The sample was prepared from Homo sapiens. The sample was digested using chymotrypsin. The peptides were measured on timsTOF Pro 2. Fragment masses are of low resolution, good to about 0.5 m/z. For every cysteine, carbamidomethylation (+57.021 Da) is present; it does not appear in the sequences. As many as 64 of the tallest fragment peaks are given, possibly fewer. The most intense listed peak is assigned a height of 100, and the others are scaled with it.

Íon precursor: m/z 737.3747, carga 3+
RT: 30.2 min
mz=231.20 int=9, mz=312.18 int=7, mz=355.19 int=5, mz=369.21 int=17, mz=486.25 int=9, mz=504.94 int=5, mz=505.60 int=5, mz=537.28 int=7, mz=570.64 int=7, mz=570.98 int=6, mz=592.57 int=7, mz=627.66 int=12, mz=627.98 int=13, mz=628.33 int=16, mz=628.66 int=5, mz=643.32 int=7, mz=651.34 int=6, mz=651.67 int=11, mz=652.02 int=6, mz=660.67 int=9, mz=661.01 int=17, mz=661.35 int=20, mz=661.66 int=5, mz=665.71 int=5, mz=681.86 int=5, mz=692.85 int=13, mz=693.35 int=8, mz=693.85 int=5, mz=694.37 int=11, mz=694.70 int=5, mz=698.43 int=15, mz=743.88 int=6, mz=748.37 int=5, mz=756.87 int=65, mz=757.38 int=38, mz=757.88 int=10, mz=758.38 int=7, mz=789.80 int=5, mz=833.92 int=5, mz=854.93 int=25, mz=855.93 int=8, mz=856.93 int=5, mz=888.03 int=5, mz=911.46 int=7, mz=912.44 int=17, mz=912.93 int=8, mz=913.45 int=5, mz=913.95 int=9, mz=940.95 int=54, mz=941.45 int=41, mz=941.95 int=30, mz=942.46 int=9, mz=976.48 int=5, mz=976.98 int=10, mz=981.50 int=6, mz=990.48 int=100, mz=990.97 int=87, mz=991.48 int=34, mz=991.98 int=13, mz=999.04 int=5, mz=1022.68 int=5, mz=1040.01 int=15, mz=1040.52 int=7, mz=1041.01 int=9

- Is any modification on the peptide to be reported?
  Negative.

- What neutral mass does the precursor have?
  2209.102 Da; that is (m/z − 1.00728) times 3.

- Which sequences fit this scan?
  GNRDYIDHVSQVQPVDGVVL [secure, 99%]

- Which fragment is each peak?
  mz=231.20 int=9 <y2>, mz=312.18 int=7 <y3-H2O>, mz=355.19 int=5 <?>, mz=369.21 int=17 <y4-H2O>, mz=486.25 int=9 <b8^2+>, mz=504.94 int=5 <?>, mz=505.60 int=5 <?>, mz=537.28 int=7 <?>, mz=570.64 int=7 <?>, mz=570.98 int=6 <?>, mz=592.57 int=7 <?>, mz=627.66 int=12 <?>, mz=627.98 int=13 <b17^3+>, mz=628.33 int=16 <?>, mz=628.66 int=5 <?>, mz=643.32 int=7 <b11^2+>, mz=651.34 int=6 <?>, mz=651.67 int=11 <?>, mz=652.02 int=6 <?>, mz=660.67 int=9 <?>, mz=661.01 int=17 <b18^3+>, mz=661.35 int=20 <?>, mz=661.66 int=5 <?>, mz=665.71 int=5 <?>, mz=681.86 int=5 <?>, mz=692.85 int=13 <b12^2+>, mz=693.35 int=8 <?>, mz=693.85 int=5 <?>, mz=694.37 int=11 <?>, mz=694.70 int=5 <?>, mz=698.43 int=15 <y7>, mz=743.88 int=6 <?>, mz=748.37 int=5 <?>, mz=756.87 int=65 <b13^2+>, mz=757.38 int=38 <?>, mz=757.88 int=10 <?>, mz=758.38 int=7 <?>, mz=789.80 int=5 <?>, mz=833.92 int=5 <?>, mz=854.93 int=25 <b15^2+>, mz=855.93 int=8 <?>, mz=856.93 int=5 <?>, mz=888.03 int=5 <?>, mz=911.46 int=7 <?>, mz=912.44 int=17 <b16^2+>, mz=912.93 int=8 <?>, mz=913.45 int=5 <?>, mz=913.95 int=9 <?>, mz=940.95 int=54 <b17^2+>, mz=941.45 int=41 <?>, mz=941.95 int=30 <?>, mz=942.46 int=9 <?>, mz=976.48 int=5 <?>, mz=976.98 int=10 <?>, mz=981.50 int=6 <?>, mz=990.48 int=100 <b18^2+>, mz=990.97 int=87 <?>, mz=991.48 int=34 <?>, mz=991.98 int=13 <?>, mz=999.04 int=5 <?>, mz=1022.68 int=5 <?>, mz=1040.01 int=15 <b19^2+>, mz=1040.52 int=7 <?>, mz=1041.01 int=9 <?>

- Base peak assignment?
  For m/z 990.48, the assignment is b18^2+: the first 18 residues (GNRDYIDHVSQVQPVDGV), charge 2+.